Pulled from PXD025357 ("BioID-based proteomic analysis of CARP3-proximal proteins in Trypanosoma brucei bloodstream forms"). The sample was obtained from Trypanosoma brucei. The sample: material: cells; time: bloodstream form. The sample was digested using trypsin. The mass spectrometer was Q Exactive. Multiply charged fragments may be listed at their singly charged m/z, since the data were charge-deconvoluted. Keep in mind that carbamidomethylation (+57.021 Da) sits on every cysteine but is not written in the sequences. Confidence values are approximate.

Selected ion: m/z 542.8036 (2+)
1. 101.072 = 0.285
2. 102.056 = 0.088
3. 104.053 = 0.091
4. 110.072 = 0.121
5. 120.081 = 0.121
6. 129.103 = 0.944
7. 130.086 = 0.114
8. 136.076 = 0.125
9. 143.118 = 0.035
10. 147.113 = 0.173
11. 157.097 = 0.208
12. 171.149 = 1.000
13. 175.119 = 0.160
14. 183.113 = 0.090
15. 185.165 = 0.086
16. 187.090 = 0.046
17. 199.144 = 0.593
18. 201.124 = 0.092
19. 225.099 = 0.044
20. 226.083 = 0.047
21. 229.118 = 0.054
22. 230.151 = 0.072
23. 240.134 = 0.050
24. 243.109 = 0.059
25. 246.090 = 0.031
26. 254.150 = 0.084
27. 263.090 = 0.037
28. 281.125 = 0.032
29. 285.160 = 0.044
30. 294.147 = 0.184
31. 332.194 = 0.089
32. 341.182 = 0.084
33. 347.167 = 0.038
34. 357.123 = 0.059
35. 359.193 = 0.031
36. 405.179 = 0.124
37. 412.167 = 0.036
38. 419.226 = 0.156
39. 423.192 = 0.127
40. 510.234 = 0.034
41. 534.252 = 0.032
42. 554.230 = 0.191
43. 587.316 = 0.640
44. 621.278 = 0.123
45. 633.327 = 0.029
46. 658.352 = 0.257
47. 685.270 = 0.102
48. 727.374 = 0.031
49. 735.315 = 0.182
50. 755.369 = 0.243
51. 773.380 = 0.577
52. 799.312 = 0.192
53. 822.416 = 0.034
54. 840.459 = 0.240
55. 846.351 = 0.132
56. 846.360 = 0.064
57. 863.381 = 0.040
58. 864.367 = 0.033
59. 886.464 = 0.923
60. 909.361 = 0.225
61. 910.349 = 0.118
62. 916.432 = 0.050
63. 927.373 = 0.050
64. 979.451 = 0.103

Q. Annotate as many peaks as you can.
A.
129.103	y1-H2O
130.086	y1-NH3
147.113	y1
171.149	a2
199.144	b2
201.124	y2-NH3
229.118	internal-IS(fo)
240.134	internal-APA
285.160	y7-H2O++
332.194	y4
419.226	y5
587.316	y7
658.352	y8
755.369	y9-H2O
773.380	y9
886.464	y10

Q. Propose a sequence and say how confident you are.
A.
1) VVIS(fo)APASGGAK [0.90]

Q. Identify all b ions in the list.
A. b2.